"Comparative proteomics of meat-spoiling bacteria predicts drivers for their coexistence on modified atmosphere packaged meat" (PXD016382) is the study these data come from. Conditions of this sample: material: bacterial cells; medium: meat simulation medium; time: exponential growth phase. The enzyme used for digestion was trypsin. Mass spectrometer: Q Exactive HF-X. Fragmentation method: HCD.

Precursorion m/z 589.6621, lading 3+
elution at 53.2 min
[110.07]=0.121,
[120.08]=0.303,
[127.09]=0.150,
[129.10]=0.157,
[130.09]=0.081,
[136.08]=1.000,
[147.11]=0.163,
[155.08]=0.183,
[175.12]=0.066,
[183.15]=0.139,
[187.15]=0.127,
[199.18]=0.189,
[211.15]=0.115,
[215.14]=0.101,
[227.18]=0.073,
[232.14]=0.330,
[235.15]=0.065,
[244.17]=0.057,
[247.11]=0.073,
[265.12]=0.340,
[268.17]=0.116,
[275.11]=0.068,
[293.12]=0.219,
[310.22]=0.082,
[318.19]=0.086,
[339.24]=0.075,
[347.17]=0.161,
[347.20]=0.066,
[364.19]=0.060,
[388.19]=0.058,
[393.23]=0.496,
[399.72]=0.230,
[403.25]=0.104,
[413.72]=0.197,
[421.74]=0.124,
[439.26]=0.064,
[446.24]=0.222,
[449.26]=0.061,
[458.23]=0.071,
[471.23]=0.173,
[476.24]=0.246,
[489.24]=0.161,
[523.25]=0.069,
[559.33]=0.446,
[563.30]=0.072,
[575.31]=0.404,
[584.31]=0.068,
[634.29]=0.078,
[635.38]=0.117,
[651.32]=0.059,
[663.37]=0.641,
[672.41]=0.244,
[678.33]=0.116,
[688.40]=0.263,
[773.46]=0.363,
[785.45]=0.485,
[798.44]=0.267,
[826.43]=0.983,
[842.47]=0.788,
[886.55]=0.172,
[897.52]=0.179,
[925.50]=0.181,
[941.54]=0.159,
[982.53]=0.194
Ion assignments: 147.11 y1 +K | 476.24 y4 +EAE | 575.31 y5 +V | 688.40 y6 +L | 785.45 y7 +P | 393.23 y7^2 | 842.47 y8 +G | 421.74 y8^2 | 941.54 y9 +V | 403.25 b3 +FRV | 663.37 b5 +PY | 826.43 b6 +Y | 413.72 b6^2 | 925.50 b7 +V | 982.53 b8 +G | 129.10 y1-H2O | 130.09 y1-NH3 | 458.23 y4-H2O | 635.38 a5 | 798.44 a6 | 897.52 a7 | 127.09 int(GP-CO) | 155.08 int(GP) | 183.15 int(PL-CO) | 211.15 int(PL) | 268.17 int(GPL) | 310.22 int(PLV) | 439.26 int(PLVE) | 120.08 imm F | 136.08 imm Y
Putative peptide: FRVPYYVGPLVEAEK
Chance of being right: 0.99
Theoretical neutral mass: 1765.9403 Da | Precursor mass error: +13.7 ppm | Bond coverage: 9 of 14